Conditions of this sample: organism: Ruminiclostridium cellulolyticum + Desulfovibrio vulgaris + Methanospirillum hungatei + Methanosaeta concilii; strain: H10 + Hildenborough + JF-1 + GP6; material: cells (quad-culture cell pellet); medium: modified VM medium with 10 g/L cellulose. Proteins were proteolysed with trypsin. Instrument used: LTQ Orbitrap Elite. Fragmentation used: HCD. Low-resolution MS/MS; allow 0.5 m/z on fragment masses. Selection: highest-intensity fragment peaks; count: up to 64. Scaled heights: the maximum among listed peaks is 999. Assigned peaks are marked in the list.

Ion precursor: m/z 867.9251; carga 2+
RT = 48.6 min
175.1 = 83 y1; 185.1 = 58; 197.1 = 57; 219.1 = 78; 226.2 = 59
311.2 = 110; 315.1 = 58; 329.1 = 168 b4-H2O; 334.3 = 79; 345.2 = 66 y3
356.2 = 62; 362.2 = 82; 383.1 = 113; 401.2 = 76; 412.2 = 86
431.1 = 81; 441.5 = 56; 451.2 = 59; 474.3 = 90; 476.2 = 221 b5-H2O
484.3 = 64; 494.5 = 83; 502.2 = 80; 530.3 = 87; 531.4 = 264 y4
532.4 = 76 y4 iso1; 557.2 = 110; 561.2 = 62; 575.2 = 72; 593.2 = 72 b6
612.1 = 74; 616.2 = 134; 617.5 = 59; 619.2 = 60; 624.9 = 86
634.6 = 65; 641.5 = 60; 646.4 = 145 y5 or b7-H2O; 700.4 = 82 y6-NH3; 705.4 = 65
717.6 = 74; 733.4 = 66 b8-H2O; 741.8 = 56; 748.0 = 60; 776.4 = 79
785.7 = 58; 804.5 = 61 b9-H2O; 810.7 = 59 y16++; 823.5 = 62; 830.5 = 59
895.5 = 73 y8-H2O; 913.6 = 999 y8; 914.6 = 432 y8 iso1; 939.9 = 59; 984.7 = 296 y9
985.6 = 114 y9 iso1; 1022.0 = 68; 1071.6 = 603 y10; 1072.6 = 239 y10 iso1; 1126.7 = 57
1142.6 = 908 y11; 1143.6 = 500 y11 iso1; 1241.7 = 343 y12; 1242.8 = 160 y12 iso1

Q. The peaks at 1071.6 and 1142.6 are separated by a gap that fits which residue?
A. The gap equals 71.0 and corresponds to alanine (A), which has a residue mass of 71.0.

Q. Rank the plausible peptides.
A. DGSSFVASAPVADWVAR
Probability correct: 0.99

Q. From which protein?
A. Lipoprotein, putative (DVU_0761, Q72E18, Nitratidesulfovibrio vulgaris), residues 71 to 87.